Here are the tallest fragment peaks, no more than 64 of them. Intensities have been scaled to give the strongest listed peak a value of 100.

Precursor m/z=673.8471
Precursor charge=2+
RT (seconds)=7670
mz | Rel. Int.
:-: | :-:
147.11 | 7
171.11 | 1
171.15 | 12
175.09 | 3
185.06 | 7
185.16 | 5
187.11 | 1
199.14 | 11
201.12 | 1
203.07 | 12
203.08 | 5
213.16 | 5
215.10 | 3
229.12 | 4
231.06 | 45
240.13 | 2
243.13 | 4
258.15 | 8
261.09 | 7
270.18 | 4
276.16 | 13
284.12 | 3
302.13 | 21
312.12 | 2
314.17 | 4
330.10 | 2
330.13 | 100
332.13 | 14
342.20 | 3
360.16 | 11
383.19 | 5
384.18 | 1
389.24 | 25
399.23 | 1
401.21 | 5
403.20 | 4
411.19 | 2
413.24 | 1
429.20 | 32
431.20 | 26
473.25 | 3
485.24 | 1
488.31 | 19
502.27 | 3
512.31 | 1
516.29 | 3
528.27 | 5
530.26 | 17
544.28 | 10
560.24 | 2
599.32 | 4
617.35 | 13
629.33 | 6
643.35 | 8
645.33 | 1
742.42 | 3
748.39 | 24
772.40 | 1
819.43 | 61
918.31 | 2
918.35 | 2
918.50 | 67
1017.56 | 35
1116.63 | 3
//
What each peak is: 147.11 y1, 276.16 y2, 389.24 y3, 488.31 y4, 617.35 y5, 748.39 y6, 819.43 y7, 918.50 y8, 1017.56 y9, 1116.63 y10, 231.06 b2, 330.13 b3, 429.20 b4, 528.27 b5, 258.15 y2-H2O, 401.21 y7-H2O²⁺, 312.12 b3-H2O, 411.19 b4-H2O, 203.07 a2, 302.13 a3, 171.11 internal-VA, 171.15 internal-VV-CO, 175.09 internal-AM-CO, 185.16 internal-VL-CO, 187.11 internal-DV-CO, 199.14 internal-VV, 201.12 internal-EV-CO, 203.08 internal-AM, 213.16 internal-VL, 215.10 internal-DV, 229.12 internal-EV, 243.13 internal-LE, 261.09 internal-ME, 270.18 internal-VVA, 314.17 internal-DVV, 332.13 internal-AME, 342.20 internal-EVL, 360.16 internal-MEV, 413.24 internal-DVVV, 431.20 internal-VAME, 473.25 internal-MEVL
Leading candidate: DDVVVAMEVLEK - secure, 99%
Mods: none; Precursor mass error: -0.2 ppm; Explained intensity: 88%; Cleavages seen: 10 of 11; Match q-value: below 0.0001; Source protein: DNA gyrase subunit A (gyrA, Q6MRR7); Position in protein: 696-707; Species: Bdellovibrio bacteriovorus; Observed mass: 1345.680 Da

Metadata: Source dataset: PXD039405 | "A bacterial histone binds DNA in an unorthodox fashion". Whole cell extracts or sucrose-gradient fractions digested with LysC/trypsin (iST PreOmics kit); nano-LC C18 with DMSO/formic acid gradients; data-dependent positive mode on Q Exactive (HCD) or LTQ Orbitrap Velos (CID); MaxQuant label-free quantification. The proteins had been digested by trypsin. Fragmentation was done with HCD.